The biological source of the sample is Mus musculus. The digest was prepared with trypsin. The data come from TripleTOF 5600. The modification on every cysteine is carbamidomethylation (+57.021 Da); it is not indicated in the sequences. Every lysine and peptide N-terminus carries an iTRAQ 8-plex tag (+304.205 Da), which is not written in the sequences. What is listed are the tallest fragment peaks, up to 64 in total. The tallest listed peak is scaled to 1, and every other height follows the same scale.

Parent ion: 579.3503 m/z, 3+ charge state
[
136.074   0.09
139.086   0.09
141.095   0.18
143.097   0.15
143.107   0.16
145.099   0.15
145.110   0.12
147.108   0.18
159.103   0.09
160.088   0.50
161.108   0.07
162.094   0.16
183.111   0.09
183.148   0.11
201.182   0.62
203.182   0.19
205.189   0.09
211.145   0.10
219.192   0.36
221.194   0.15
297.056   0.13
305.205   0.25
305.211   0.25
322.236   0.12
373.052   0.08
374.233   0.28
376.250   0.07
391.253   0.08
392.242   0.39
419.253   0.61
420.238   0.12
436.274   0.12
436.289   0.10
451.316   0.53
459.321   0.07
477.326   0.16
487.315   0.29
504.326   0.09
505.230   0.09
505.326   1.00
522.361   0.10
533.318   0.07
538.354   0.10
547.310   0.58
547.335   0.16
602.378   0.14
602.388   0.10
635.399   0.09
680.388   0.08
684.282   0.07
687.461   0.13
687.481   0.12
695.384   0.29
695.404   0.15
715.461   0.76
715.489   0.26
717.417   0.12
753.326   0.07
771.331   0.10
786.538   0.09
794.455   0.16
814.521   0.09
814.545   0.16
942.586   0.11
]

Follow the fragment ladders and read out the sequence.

The precursor ion at m/z 579.3503 carries charge 3+, so its neutral mass is 1735.029 Da.

y ladder as read from the C-terminus, with water plus a proton (19.018) as the base:
y1 451.316: +432.298 = K(+304.21)
y3 695.384: +244.068 = a gap that may be D + E (this step gives no order)
y4 794.455: +99.071 = V
Subtract the last y ion from the whole peptide (MH+): 941.58 = unidentified residues

We read the b series from the N-terminus, starting from a proton (1.007):
b1 392.242: +391.235 = S with the terminal +304.21
b2 505.326: +113.084 = L/I
b3 602.378: +97.052 = P
b4 715.461: +113.083 = L/I
b6 942.586: +227.125 = a gap that may be A + R, or L/I + N, or Q + V (this step gives no order)

Reading, N- to C-terminus: SLPL<gap 227.125>V<gap 244.068>K (unresolved stretches are given as masses). Any L could be I.

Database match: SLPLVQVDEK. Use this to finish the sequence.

VQ accounts for the 227.125 gap (calc. 227.127).
DE accounts for the 244.068 gap (calc. 244.070).
Total: 1735.034 Da calculated, 1735.029 Da from the precursor.

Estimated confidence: secure
Ion assignments: 305.211 (whole tag), 392.242 (b1), 451.316 (y1), 487.315 (b2-H2O), 505.326 (b2), 602.378 (b3), 695.384 (y3), 715.461 (b4), 794.455 (y4), 942.586 (b6)